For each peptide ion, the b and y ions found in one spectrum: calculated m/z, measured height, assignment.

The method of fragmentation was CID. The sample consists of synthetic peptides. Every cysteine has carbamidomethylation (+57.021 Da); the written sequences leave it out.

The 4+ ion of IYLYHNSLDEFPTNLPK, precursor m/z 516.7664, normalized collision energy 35
* 147.113[1] "y1"
* 179.128[1] "y3²⁺"
* 244.166[5] "y2"
* 277.155[51] "b2"
* 335.200[10] "y6²⁺"
* 357.250[2] "y3"
* 390.239[7] "b3"
* 402.706[4] "b6²⁺"
* 408.734[2] "y7²⁺"
* 446.222[7] "b7²⁺"
* 471.293[4] "y4"
* 473.256[5] "y8²⁺"
* 502.764[14] "b8²⁺"
* 504.588[9] "y13³⁺"
* 530.769[1] "y9²⁺"
* 553.302[29] "b4"
* 558.942[2] "y14³⁺"
* 560.277[36] "b9²⁺"
* 572.340[2] "y5"
* 624.798[100] "b10²⁺"
* 650.991[3] "y16³⁺"
* 669.393[11] "y6"
* 690.361[3] "b5"
* 698.333[18] "b11²⁺"
* 804.404[1] "b6"
* 816.461[1] "y7"
* 854.404[1] "b14²⁺"
* 891.436[1] "b7"
* 894.452[1] "y15²⁺"
* 910.946[1] "b15²⁺"
* 945.504[1] "y8"
* 1004.520[1] "b8"
* 1119.547[5] "b9"
* 1248.589[1] "b10"

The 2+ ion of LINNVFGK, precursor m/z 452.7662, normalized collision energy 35
* 147.113[1] "y1"
* 204.134[4] "y2"
* 227.175[16] "b2"
* 341.218[2] "b3"
* 351.203[6] "y3"
* 396.224[4] "y7²⁺"
* 554.330[4] "b5"
* 564.314[10] "y5"
* 678.357[100] "y6"
* 701.398[2] "b6"
* 758.420[1] "b7"
* 791.441[6] "y7"

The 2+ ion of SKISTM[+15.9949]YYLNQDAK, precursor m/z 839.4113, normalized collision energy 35
* 329.218[24] "b3"
* 333.177[10] "y3"
* 414.202[2] "b7²⁺"
* 416.250[13] "b4"
* 426.217[2] "y7²⁺"
* 461.235[10] "y4"
* 517.298[10] "b5"
* 552.276[1] "b9²⁺"
* 575.278[53] "y5"
* 581.266[3] "y9²⁺"
* 609.297[1] "b10²⁺"
* 631.790[4] "y10²⁺"
* 664.333[9] "b6"
* 673.326[2] "b11²⁺"
* 675.306[7] "y11²⁺"
* 688.362[51] "y6"
* 730.840[5] "b12²⁺"
* 731.848[15] "y12²⁺"
* 766.359[4] "b13²⁺"
* 795.895[11] "y13²⁺"
* 827.397[19] "b7"
* 851.426[49] "y7"
* 990.460[26] "b8"
* 1014.489[64] "y8"
* 1103.544[37] "b9"
* 1161.525[34] "y9"
* 1217.587[14] "b10"
* 1262.572[29] "y10"
* 1345.646[12] "b11"
* 1349.604[100] "y11"
* 1460.673[54] "b12"
* 1462.688[54] "y12"
* 1531.710[14] "b13"

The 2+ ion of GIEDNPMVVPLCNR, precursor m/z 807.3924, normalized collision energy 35
* 289.162[1] "y2"
* 300.155[1] "b3"
* 415.182[1] "b4"
* 429.237[1] "y7²⁺"
* 449.193[2] "y3"
* 529.225[4] "b5"
* 543.283[2] "y9²⁺"
* 562.277[1] "y4"
* 600.305[2] "y10²⁺"
* 626.278[1] "b6"
* 657.818[1] "y11²⁺"
* 659.329[100] "y5"
* 722.340[2] "y12²⁺"
* 757.319[2] "b7"
* 758.398[41] "y6"
* 778.882[3] "y13²⁺"
* 856.387[21] "b8"
* 857.466[10] "y7"
* 955.455[56] "b9"
* 988.507[2] "y8"
* 1052.508[1] "b10"
* 1085.559[19] "y9"
* 1165.592[2] "b11"
* 1199.602[2] "y10"
* 1314.629[1] "y11"
* 1325.623[1] "b12"
* 1439.666[1] "b13"
* 1443.672[1] "y12"